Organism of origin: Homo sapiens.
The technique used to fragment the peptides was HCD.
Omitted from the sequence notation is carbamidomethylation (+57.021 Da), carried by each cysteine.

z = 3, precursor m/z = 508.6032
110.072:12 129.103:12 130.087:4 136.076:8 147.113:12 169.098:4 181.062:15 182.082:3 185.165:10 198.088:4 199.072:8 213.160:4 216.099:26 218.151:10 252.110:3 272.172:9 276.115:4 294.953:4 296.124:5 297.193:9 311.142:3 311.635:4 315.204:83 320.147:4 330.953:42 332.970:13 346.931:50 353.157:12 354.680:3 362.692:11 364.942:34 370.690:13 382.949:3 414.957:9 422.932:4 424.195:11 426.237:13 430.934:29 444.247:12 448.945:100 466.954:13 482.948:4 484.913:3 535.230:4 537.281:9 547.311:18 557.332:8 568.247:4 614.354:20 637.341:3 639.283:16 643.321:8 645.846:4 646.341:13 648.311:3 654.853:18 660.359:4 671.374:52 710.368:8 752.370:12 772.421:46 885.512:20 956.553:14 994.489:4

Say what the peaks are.
110.072 -> Imm-H; 129.103 -> y_1-H2O; 130.087 -> y_1-NH3; 147.113 -> y_1; 169.098 -> internal PA; 198.088 -> b_2-H2O; 199.072 -> b_2-NH3; 216.099 -> b_2; 218.151 -> y_2; 252.110 -> internal NH; 276.115 -> b_5-NH3^2; 297.193 -> y_3-H2O; 311.142 -> b_6-H2O^2; 311.635 -> b_6-NH3^2; 315.204 -> y_3; 320.147 -> b_6^2; 353.157 -> internal TNH; 424.195 -> internal TNHA; 426.237 -> y_4-H2O; 444.247 -> y_4; 547.311 -> y_11^2; 557.332 -> y_5; 568.247 -> b_5; 614.354 -> y_6; 639.283 -> b_6; 645.846 -> y_13-H2O^2; 646.341 -> y_13-NH3^2; 654.853 -> y_13^2; 671.374 -> y_7; 710.368 -> y_14-NH3^2; 752.370 -> b_7; 772.421 -> y_8; 885.512 -> y_9; 956.553 -> y_10

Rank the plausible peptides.
SQTNHALTGGLEPAK
Probability correct: 0.99
Other candidates: none

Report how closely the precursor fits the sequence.
The calculated value is m/z 508.5986, and the resulting error is +9.0 ppm.

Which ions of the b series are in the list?
b2, b5, b6 and b7.

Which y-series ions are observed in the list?
y1, y2, y3, y4, y5, y6, y7, y8, y9, y10, y11 and y13.

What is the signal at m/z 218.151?
Peak m/z 218.151 -> y_2: the last 2 residues (AK), charge 1+.